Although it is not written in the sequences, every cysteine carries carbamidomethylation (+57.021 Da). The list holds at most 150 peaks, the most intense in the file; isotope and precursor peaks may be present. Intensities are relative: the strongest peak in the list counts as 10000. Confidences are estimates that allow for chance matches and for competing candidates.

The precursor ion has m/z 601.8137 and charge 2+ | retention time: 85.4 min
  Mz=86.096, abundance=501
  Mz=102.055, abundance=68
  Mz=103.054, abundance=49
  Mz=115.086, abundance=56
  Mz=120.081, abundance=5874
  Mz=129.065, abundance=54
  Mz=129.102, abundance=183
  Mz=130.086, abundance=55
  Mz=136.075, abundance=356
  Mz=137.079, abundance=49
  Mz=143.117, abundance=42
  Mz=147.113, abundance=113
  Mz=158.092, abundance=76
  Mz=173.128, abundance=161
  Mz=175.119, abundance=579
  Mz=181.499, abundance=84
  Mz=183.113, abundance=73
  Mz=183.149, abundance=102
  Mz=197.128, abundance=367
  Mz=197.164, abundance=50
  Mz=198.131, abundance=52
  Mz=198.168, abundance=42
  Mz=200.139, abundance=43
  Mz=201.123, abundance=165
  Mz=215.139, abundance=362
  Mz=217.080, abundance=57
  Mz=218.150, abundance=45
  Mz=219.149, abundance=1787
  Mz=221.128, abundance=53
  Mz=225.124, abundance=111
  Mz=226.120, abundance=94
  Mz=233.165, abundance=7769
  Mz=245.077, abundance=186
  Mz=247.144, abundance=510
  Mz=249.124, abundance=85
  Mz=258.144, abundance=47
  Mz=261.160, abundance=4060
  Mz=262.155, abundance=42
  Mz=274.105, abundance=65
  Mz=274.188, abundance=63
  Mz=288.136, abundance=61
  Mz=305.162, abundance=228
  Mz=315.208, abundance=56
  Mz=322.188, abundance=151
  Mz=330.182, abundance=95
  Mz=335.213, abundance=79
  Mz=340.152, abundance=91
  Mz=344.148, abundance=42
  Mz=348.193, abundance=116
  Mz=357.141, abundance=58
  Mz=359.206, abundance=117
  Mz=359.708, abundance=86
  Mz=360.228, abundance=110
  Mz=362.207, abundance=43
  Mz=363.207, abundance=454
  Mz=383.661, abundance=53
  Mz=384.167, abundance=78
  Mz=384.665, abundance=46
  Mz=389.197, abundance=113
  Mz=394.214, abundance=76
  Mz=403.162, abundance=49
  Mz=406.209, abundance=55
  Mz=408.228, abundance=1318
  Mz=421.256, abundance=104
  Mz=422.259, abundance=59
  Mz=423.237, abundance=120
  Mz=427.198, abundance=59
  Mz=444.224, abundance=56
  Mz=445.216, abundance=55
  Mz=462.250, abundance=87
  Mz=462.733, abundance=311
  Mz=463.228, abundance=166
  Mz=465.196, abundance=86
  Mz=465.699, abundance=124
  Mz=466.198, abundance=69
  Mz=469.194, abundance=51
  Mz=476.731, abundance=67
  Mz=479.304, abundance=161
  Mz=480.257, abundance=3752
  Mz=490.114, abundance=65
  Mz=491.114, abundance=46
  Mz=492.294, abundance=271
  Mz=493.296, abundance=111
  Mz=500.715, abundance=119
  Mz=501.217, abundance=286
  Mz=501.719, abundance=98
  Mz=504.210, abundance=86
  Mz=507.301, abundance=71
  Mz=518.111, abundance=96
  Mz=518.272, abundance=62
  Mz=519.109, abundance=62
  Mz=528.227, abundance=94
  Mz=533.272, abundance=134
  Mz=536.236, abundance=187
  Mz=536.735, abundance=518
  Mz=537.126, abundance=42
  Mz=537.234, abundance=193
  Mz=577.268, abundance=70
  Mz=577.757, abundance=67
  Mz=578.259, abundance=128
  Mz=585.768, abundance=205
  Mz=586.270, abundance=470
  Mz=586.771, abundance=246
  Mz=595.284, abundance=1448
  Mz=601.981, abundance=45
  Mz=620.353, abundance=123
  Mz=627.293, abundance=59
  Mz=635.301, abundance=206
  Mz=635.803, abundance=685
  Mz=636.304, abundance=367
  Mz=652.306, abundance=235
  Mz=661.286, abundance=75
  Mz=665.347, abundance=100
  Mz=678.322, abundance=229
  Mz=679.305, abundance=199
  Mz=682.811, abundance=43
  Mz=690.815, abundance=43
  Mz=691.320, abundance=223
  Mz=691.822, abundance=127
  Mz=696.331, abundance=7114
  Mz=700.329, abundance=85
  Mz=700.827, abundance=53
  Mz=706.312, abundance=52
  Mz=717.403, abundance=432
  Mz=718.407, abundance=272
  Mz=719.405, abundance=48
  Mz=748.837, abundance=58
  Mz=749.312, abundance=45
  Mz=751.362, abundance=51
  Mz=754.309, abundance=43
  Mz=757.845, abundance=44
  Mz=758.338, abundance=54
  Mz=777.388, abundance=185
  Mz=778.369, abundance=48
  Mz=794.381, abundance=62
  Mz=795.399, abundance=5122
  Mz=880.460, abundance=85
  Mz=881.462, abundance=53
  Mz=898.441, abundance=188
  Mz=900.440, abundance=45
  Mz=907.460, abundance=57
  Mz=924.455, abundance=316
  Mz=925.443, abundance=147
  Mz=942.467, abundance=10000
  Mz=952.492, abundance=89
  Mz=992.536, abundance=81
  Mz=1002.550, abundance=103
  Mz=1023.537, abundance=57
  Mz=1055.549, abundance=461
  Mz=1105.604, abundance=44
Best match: FLFVTDGTFR
Reliability: 0.99
Modifications: none | Molecular formula: C58H83N13O15 | Mass error: -0.3 ppm | Protein: Fructokinase-like 1 (KIW84_076637, A0A9D5A3R4) | Taxon: Pisum sativum | Measured neutral mass: 1201.613 Da | Order not fixed by the main ion series: none
Marked peaks:
* 86.096 = imm. L/I
* 120.081 = imm. F
* 158.092 = y1-NH3+
* 173.128 = internal VT-CO
* 175.119 = y1+
* 183.113 = internal VT-H2O
* 201.123 = internal VT
* 217.080 = internal TD
* 219.149 = internal FV-CO
* 221.128 = internal TF-CO
* 233.165 = a2+
* 247.144 = internal FV
* 249.124 = internal TF
* 261.160 = b2+
* 274.105 = internal TDG
* 305.162 = y2-NH3+
* 322.188 = y2+
* 330.182 = internal FVT-H2O
* 348.193 = internal FVT
* 360.228 = internal LFV
* 389.197 = y7-H2O++
* 406.209 = y3-NH3+
* 408.228 = b3+
* 423.237 = y3+
* 462.250 = y4-H2O+
* 462.733 = y8-H2O++
* 463.228 = y4-NH3+
* 479.304 = a4+
* 480.257 = y4+
* 507.301 = b4+
* 577.268 = y5-H2O+
* 578.259 = y5-NH3+
* 595.284 = y5+
* 678.322 = y6-H2O+
* 679.305 = y6-NH3+
* 696.331 = y6+
* 777.388 = y7-H2O+
* 778.369 = y7-NH3+
* 795.399 = y7+
* 924.455 = y8-H2O+
* 925.443 = y8-NH3+
* 942.467 = y8+
* 1055.549 = y9+

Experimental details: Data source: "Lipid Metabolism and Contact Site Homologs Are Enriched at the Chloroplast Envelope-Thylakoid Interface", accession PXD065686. Source organism: Lathyrus oleraceus. Sample conditions: material: chloroplast membrane fraction; extract: sucrose gradient membrane fraction, in-gel tryptic digest. Enzyme used for proteolysis: trypsin. Data acquired on Orbitrap Eclipse.